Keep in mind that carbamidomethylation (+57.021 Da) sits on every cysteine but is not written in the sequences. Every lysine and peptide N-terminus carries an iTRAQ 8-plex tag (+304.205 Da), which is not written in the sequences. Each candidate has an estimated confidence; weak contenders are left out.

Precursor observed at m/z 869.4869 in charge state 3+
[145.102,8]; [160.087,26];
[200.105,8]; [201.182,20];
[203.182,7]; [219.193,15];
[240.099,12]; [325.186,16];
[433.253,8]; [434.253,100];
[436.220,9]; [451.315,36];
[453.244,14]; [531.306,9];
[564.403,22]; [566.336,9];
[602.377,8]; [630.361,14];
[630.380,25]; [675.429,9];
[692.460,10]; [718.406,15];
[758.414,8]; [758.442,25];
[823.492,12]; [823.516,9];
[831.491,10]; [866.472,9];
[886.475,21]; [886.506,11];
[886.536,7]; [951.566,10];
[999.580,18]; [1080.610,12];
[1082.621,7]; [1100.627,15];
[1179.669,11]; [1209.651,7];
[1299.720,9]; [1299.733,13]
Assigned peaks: b1 (434.253) | y1 (451.315) | b3 (630.380) | b4 (758.442) | y2 (564.403) | b6 (999.580) | int PVQ (325.186) | b7 (1100.627) | int PVQQ (453.244) | y4 (823.492) | y6 (1080.610) | b5 (886.506) | y7 (1179.669) | y5 (951.566) | y3 (692.460) | b9 (1299.720) | b2 (531.306) | y3-NH3 (675.429) | int QA (200.105) | a3 (602.377) | b7-H2O (1082.621)
Candidate peptides:
1. EPVQQLTQAQVEQMQLK	firm, 99%
Mods: only the fixed ones
Calculated mass: 2605.4359 Da
Precursor error: +1.1 ppm
Source protein: Spermidine synthase (Srm, Q64674)
Protein's organism: Mus musculus
Precursor neutral mass: 2605.439 Da
Stretches of unproven order: Q8-A9

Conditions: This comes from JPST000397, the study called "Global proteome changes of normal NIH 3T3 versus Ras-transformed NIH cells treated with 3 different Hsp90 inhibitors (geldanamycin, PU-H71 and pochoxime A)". The sample is from Mus musculus. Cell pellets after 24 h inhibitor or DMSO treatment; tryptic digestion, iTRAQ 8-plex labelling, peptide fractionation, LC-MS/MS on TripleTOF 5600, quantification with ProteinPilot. The sample: material: cultured fibroblast cells; time: 24 h treatment; medium: DMEM with 10% fetal bovine serum; mixed in run: normal NIH-3T3 and Ras-transformed NIH-3T3 cells treated with vehicle (DMSO), geldanamycin, PU-H71 or pochoxime A. Enzymatic digestion was performed using trypsin. The peptides were measured on TripleTOF 5600.